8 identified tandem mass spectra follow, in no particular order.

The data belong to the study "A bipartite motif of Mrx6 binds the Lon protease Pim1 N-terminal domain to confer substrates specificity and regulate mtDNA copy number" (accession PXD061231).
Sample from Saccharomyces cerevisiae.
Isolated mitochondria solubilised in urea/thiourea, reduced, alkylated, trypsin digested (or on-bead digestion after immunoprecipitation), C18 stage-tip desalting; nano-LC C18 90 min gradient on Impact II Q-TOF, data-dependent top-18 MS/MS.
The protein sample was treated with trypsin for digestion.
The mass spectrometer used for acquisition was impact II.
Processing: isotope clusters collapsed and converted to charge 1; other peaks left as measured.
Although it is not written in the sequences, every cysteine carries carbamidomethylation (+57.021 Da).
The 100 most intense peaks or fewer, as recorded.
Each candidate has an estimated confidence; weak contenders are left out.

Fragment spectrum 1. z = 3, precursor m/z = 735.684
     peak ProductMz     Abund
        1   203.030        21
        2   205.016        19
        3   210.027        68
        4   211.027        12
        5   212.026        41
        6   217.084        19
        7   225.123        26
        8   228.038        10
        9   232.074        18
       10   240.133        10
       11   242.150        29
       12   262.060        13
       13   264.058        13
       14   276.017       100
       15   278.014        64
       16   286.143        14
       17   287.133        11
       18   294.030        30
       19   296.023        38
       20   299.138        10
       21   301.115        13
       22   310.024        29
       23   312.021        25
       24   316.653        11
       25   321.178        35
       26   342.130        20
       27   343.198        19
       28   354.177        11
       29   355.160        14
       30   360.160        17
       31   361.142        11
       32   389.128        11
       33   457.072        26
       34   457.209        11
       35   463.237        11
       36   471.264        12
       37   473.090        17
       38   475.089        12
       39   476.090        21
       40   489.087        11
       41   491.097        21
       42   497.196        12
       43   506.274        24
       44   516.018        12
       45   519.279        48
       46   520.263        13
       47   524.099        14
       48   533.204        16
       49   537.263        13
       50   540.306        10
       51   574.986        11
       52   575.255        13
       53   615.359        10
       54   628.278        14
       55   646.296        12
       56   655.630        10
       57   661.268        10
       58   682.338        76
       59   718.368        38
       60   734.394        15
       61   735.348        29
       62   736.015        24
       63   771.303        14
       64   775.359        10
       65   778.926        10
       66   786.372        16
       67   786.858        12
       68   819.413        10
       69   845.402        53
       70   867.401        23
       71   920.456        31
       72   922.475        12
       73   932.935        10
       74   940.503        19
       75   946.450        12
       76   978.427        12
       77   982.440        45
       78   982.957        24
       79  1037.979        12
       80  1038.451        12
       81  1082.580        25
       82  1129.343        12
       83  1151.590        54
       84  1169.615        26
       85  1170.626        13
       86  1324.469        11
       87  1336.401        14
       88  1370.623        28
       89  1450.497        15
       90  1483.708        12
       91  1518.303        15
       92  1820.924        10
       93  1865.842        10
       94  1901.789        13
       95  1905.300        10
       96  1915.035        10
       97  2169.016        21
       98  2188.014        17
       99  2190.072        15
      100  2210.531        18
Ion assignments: y3 +SSK = 321.178, y11 = 1370.623, y12 +I = 1483.708, y14 2+ +YS = 867.401, b2 +LQ = 242.150, b3 +T = 343.198, b2-NH3 = 225.123
Match: LQTEYSITYNHEYEISSK 90%
Intensity explained: 9%; Bonds covered: 6 of 17; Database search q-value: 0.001; From protein: Membrane-anchored lipid-binding protein SIP3 (SIP3, P38717); Location: 768-785; Residues the ladder does not order: L1-Q2, Y5-S6, T8-I15, S16-K18

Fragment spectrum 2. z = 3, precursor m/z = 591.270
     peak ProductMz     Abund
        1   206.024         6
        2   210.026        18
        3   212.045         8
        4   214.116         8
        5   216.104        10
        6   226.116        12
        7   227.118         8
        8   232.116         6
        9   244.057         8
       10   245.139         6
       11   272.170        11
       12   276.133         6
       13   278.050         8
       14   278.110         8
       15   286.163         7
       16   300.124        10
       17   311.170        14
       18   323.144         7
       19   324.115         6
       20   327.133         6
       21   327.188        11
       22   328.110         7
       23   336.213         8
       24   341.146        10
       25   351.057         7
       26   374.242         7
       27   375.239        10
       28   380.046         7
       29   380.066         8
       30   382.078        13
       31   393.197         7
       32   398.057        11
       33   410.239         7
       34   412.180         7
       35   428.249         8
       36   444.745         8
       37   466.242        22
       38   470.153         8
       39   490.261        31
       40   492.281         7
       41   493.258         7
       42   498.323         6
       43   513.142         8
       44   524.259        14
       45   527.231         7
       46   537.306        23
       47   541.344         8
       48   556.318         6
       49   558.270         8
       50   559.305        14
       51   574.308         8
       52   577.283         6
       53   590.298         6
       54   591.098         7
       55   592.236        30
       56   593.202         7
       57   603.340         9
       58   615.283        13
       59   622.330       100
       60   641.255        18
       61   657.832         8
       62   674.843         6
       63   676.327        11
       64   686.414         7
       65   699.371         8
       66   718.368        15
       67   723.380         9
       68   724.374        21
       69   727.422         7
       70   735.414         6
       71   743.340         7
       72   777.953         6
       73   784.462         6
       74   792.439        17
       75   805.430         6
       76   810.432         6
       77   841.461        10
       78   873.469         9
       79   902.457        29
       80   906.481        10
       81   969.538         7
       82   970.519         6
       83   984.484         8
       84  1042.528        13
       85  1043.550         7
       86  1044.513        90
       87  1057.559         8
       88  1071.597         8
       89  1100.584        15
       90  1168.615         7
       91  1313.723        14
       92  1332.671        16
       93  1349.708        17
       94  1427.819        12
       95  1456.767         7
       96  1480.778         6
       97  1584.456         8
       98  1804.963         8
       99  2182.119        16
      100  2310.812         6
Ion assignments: y4 = 374.242, y5 +Y = 537.306, y9 = 984.484, b3 +NDP = 327.133, b6 +DQA = 641.255
Match: NDPDQAFNFGEYGGLK 90%
Intensity explained: 5%; Bonds covered: 5 of 15; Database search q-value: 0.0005; From protein: ATP-dependent RNA helicase MRH4, mitochondrial (MRH4, P53166); Location: 65-80; Residues the ladder does not order: N1-P3, D4-A6, N8-E11, G13-K16

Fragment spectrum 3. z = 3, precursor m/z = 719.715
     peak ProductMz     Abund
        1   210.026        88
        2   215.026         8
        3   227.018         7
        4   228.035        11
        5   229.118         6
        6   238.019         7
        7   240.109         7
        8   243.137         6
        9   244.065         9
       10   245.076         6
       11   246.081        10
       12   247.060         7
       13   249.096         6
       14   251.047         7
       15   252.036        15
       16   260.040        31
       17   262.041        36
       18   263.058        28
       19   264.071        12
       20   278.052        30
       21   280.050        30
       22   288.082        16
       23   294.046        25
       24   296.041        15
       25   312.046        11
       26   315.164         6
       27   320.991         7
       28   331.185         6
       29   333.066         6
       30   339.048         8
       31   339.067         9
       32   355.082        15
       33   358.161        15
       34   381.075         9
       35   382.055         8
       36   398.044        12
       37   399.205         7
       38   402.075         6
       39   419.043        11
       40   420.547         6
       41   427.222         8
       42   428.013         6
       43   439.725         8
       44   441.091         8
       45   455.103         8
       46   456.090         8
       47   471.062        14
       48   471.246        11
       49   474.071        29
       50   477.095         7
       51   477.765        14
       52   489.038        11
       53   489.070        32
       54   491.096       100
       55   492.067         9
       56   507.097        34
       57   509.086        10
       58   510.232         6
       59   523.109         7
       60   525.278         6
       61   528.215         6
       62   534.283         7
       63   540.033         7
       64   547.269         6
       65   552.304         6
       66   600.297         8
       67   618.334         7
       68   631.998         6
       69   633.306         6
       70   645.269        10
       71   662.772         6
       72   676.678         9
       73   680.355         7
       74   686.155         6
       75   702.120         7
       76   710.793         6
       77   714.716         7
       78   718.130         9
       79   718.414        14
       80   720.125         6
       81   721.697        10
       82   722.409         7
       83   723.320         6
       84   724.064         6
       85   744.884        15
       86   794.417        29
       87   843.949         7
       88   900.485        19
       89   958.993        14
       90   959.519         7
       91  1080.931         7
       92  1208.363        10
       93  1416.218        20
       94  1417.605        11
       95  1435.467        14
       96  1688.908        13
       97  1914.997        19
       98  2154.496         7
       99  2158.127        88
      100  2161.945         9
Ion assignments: y7 2+ = 439.725, y11 2+ = 680.355, y12 2+ +E = 744.884, y13 2+ +V = 794.417, y14 2+ +V = 843.949, y15 2+ +I = 900.485, y16 +D = 1914.997, b2 +LE = 243.137, b3 +D = 358.161, b4 +I = 471.246, b8 2+ = 477.765, b5-H2O = 552.304
Match: LEDIVVERIPDSELQHHK 90%
Intensity explained: 11%; Bonds covered: 8 of 17; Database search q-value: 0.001; From protein: Lon protease homolog, mitochondrial (PIM1, P36775); Location: 326-343; Residues the ladder does not order: L1-E2, I9-D11, S12-K18

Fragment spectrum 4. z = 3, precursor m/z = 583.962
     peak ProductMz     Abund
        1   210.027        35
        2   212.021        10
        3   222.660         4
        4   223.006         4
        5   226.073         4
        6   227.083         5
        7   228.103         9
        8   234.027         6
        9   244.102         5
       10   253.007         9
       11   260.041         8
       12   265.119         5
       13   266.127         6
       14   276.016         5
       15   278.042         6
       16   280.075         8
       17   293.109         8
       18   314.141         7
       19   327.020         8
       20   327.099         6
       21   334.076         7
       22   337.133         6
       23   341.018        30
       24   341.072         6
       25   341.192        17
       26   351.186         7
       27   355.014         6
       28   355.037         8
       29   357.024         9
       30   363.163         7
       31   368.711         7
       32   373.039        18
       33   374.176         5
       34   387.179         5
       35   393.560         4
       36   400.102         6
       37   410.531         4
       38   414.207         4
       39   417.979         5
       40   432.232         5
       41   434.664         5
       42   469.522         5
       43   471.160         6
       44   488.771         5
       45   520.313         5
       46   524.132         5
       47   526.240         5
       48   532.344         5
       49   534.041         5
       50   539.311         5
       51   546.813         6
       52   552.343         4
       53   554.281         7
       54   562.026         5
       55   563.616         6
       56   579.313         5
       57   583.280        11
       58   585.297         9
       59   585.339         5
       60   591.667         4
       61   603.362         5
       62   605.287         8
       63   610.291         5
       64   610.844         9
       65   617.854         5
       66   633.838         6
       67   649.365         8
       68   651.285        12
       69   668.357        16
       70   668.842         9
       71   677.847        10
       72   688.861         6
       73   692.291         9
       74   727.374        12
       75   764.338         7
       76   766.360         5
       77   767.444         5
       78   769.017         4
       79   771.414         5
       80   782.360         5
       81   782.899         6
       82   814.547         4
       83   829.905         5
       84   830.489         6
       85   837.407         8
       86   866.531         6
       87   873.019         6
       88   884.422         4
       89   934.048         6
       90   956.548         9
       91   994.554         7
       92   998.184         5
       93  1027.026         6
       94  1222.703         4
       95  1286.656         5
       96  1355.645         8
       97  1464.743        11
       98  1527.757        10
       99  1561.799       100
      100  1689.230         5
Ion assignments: y3 2+ +LRR = 222.660, y5 2+ +YE = 368.711, y9 2+ = 610.844, y10 2+ +D = 668.357, y11 +E = 1464.743, y12 +P = 1561.799
Match: TSPEDELIEYELRR 90%
Intensity explained: 18%; Bonds covered: 6 of 13; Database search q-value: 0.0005; From protein: Protein PET122, mitochondrial (PET122, P10355); Location: 114-127; Residues the ladder does not order: T1-S2, E6-E9, Y10-E11, L12-R14

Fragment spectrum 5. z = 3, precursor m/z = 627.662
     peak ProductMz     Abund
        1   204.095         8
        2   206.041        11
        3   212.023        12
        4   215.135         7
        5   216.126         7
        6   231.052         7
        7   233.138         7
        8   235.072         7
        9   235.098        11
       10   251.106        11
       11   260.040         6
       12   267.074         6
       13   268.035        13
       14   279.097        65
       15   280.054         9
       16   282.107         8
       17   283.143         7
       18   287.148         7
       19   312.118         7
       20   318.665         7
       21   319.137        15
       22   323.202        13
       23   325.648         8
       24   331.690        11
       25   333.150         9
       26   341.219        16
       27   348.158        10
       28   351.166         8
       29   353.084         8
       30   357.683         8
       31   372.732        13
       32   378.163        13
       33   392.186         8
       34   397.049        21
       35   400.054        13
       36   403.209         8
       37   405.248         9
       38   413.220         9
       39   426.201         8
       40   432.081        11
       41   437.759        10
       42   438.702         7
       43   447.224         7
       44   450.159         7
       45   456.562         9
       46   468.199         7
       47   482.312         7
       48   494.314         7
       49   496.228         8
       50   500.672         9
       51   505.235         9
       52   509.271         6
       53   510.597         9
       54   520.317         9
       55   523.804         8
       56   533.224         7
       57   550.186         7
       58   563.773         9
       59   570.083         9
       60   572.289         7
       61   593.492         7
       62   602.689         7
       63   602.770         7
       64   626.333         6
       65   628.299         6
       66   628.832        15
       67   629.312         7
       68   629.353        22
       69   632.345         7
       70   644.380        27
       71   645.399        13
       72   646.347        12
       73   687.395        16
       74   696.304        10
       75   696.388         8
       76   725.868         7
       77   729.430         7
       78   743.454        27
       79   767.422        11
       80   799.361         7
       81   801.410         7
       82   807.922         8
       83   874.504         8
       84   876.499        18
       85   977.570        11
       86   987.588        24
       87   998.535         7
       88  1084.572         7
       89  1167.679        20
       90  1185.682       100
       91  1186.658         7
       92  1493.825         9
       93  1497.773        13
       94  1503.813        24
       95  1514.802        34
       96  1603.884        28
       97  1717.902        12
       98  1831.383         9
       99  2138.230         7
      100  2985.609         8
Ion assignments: y3 +PPK = 341.219, y5 +FR = 644.380, y6 +V = 743.454, y7 +M = 874.504, y7 2+ = 437.759, y8 +L = 987.588, y10 +PT = 1185.682, y13 +NGF = 1503.813, y15 +DV = 1717.902, b2 +YD = 279.097, b3 +V = 378.163, b6 +NGF = 696.304, y10-H2O = 1167.679, a2 = 251.106
Match: YDVNGFPTLMVFRPPK 99%
Intensity explained: 31%; Bonds covered: 9 of 15; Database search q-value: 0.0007; From protein: Protein disulfide-isomerase MPD1 (MPD1, Q12404); Location: 99-114; Residues the ladder does not order: N4-F6, P7-T8, F12-R13, P14-K16

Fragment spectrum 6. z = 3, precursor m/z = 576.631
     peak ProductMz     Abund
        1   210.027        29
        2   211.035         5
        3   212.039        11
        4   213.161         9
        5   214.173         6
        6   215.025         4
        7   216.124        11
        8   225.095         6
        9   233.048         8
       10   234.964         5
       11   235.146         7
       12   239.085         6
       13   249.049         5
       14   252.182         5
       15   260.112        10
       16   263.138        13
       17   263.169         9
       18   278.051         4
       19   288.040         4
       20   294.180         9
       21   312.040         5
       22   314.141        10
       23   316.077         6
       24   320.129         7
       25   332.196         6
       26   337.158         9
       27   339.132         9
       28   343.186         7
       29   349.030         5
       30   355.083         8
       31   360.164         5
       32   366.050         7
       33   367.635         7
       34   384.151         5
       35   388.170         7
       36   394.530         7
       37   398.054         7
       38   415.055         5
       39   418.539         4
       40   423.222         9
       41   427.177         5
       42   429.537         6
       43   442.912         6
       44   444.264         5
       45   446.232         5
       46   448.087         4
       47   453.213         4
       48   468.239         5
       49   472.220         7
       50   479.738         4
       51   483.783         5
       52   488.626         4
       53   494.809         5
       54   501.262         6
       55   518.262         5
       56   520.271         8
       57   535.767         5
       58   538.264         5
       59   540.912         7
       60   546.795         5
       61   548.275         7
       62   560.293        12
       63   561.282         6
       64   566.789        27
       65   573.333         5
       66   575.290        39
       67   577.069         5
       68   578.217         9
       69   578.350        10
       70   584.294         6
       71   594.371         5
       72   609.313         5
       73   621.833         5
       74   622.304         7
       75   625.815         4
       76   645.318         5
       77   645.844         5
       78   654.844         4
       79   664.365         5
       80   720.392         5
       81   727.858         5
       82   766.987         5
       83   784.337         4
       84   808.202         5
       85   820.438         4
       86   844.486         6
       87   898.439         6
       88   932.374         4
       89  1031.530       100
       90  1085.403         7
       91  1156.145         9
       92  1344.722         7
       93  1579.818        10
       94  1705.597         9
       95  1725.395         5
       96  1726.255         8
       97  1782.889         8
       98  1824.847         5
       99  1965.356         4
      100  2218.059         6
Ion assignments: y2 +FK = 294.180, y3 +E = 423.222, y4 +H = 560.293, y6 +FL = 820.438, y8 +PN = 1031.530, y9 2+ +T = 566.789, y11 +VL = 1344.722, b3 +GYY = 384.151, y11-NH3 2+ = 664.365, int PNFLH = 609.313
Match: GYYVLTPNFLHEFK 99%
Intensity explained: 23%; Bonds covered: 7 of 13; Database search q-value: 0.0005; From protein: Phosphatidylinositol 4,5-bisphosphate-binding protein SLM1 (SLM1, P40485); Location: 488-501; Residues the ladder does not order: G1-Y3, V4-L5, P7-N8, F9-L10, F13-K14

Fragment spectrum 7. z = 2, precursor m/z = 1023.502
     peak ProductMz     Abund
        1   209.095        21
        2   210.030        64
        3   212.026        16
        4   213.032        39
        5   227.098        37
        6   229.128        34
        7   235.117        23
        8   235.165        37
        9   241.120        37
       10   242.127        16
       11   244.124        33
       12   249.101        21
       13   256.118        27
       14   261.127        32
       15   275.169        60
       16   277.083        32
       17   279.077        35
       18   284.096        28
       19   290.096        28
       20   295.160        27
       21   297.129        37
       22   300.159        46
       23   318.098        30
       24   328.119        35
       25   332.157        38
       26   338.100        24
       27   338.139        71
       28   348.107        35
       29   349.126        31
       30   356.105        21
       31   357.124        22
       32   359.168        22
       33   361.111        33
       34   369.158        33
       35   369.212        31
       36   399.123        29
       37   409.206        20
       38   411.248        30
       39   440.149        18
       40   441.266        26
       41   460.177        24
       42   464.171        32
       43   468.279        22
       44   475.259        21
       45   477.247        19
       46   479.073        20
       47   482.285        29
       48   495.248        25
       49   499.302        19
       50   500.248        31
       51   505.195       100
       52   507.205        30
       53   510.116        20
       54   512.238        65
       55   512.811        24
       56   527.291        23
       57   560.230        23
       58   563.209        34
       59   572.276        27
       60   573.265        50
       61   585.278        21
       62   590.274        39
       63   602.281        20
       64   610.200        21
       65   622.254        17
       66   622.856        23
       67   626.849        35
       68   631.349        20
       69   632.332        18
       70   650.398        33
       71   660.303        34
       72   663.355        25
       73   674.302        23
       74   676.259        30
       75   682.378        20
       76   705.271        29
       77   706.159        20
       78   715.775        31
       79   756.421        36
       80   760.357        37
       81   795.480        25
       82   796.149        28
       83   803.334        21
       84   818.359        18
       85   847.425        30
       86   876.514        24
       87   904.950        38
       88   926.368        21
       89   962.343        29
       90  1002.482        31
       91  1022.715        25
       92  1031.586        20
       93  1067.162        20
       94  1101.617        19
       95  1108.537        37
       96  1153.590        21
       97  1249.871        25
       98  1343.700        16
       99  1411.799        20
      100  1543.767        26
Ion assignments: y3 +DKF = 409.206, y4 +Y = 572.276, y6 +TS = 760.357, y8 +LE = 1002.482, b2 +IM(ox) = 261.127, b4 +ED = 505.195, b7 +LAE = 818.359
Match: IM(ox)EDLAELILETSYDKF 90%
Intensity explained: 9%; Bonds covered: 7 of 16; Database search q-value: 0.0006; From protein: MIOREX complex component 1 (MRX1, P40050); Location: 672-688; Residues the ladder does not order: I1-M2, E3-D4, L5-E7, L10-E11, T12-S13, D15-F17

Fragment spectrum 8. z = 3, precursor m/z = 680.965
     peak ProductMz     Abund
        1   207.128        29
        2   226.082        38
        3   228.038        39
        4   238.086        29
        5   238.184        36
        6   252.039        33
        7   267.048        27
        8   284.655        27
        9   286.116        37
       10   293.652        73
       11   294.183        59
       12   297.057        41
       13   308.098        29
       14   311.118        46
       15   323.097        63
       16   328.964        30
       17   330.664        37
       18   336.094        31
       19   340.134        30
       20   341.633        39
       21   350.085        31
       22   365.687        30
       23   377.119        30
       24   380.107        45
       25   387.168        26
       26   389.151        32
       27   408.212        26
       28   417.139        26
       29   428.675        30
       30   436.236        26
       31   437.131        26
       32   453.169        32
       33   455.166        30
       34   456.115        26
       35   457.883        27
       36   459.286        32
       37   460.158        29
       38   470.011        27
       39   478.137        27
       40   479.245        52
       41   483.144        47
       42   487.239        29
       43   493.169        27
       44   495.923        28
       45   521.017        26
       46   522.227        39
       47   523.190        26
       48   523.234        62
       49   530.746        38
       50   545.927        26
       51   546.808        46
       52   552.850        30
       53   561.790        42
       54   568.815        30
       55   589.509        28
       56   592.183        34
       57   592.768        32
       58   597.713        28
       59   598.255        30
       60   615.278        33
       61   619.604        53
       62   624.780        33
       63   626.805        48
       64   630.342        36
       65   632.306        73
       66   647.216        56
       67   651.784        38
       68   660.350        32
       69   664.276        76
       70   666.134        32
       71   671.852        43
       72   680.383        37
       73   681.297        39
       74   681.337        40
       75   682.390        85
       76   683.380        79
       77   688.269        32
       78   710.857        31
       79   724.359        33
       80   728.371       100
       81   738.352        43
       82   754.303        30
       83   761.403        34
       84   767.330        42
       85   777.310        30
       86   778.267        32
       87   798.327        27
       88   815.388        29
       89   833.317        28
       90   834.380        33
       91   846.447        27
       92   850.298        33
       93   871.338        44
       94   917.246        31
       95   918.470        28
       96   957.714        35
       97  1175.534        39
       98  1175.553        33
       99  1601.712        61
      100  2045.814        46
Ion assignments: y2 +FK = 294.183, y6 = 728.371, y7 2+ +S = 408.212, y9 2+ +GT = 487.239, b2 +(pyro)-QN = 226.082, b3-NH3 = 323.097, b8-NH3 = 850.298
Match: (pyro)-QNNNNNNANSGTSPHAEFK 90%
Intensity explained: 9%; Bonds covered: 5 of 18; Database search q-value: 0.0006; From protein: GTPase-activating protein SAC7 (SAC7, P17121); Location: 87-105; Residues the ladder does not order: Q1-N2, N3-S10, G11-T12, P14-E17, F18-K19